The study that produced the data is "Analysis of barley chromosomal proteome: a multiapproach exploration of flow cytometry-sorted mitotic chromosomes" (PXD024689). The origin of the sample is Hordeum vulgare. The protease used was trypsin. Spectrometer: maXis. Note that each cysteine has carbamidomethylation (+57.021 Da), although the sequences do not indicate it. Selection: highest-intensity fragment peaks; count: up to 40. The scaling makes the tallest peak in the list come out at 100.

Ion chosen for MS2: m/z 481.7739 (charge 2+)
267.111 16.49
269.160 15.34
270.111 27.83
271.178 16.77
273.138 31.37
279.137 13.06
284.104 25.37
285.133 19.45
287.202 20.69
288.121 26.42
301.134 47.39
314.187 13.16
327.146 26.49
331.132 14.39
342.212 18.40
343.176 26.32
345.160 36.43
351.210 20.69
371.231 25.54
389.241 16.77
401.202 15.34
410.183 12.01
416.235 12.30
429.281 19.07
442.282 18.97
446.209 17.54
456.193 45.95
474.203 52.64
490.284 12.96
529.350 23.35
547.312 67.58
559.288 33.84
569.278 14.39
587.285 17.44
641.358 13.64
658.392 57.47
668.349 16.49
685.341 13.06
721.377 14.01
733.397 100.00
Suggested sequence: TKWGTEIK, probability 0.98
Modifications: none
Theoretical neutral mass: 961.5233 Da
Mass error: +10.3 ppm
Explained intensity: 44%
Bonds covered: 4 of 7
Order taken from the database: T1-K2, E6-K8
Matched peaks:
267.111 16.49 (unassigned)
269.160 15.34 (unassigned)
270.111 27.83 (GTE-H2O internal)
271.178 16.77 (unassigned)
273.138 31.37 (unassigned)
279.137 13.06 (b5-NH3++)
284.104 25.37 (unassigned)
285.133 19.45 (unassigned)
287.202 20.69 (unassigned)
288.121 26.42 (GTE internal)
301.134 47.39 (unassigned)
314.187 13.16 (unassigned)
327.146 26.49 (WGT-H2O internal)
331.132 14.39 (unassigned)
342.212 18.40 (unassigned)
343.176 26.32 (b6-H2O++)
345.160 36.43 (WGT internal)
351.210 20.69 (unassigned)
371.231 25.54 (y3-H2O)
389.241 16.77 (y3)
401.202 15.34 (unassigned)
410.183 12.01 (unassigned)
416.235 12.30 (b3)
429.281 19.07 (unassigned)
442.282 18.97 (unassigned)
446.209 17.54 (unassigned)
456.193 45.95 (unassigned)
474.203 52.64 (WGTE internal)
490.284 12.96 (y4)
529.350 23.35 (unassigned)
547.312 67.58 (y5)
559.288 33.84 (unassigned)
569.278 14.39 (unassigned)
587.285 17.44 (unassigned)
641.358 13.64 (unassigned)
658.392 57.47 (unassigned)
668.349 16.49 (unassigned)
685.341 13.06 (b6-H2O)
721.377 14.01 (unassigned)
733.397 100.00 (y6)